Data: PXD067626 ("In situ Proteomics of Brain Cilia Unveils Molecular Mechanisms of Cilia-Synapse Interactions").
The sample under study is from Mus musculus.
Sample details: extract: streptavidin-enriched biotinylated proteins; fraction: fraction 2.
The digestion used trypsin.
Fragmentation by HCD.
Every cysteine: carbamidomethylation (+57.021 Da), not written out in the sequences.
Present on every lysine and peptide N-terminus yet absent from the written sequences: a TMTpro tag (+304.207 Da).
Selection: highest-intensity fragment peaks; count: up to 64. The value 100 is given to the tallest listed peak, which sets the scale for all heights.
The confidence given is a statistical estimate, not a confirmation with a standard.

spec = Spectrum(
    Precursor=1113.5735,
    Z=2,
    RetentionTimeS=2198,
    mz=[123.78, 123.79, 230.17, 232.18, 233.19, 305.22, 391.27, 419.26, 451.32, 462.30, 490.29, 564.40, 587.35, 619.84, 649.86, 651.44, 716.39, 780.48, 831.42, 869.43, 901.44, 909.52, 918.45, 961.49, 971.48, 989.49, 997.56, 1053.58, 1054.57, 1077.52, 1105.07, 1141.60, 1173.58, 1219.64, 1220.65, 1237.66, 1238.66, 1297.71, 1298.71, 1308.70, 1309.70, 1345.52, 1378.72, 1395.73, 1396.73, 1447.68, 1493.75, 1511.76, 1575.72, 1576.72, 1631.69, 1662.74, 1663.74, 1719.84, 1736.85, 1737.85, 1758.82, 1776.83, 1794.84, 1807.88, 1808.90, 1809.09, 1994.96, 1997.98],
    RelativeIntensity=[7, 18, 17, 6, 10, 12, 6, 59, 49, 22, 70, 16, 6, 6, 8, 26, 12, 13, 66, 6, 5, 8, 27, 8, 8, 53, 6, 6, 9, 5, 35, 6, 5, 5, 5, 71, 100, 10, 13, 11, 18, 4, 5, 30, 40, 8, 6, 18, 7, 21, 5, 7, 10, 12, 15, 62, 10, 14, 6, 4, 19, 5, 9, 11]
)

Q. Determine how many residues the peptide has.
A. It has 16 residues.

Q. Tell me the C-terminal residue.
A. Lysine, written K.

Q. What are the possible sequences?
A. NAPEDSAPSGSEESLK
Estimated confidence: 0.99
Other contenders: -

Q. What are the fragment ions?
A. 305.22 intact tag, 391.27 a1, 419.26 b1, 451.32 y1, 462.30 a2, 490.29 b2, 564.40 y2, 587.35 b3, 651.44 y3, 716.39 b4, 780.48 y4, 831.42 b5, 909.52 y5, 918.45 b6, 961.49 a7, 971.48 b7-H2O, 989.49 b7, 1053.58 y7, 1173.58 b9, 1219.64 y9-H2O, 1220.65 y9-H2O 13C, 1237.66 y9, 1238.66 y9 13C, 1308.70 y10, 1395.73 y11, 1396.73 y11 13C, 1575.72 b13, 1662.74 b14, 1663.74 b14 13C, 1719.84 y14-NH3, 1736.85 y14, 1807.88 y15

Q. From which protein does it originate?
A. Receptor-type tyrosine-protein phosphatase zeta (Ptprz1, B9EKR1), residues 637 to 652.

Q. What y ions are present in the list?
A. y1, y2, y3, y4, y5, y7, y9, y10, y11, y14 and y15.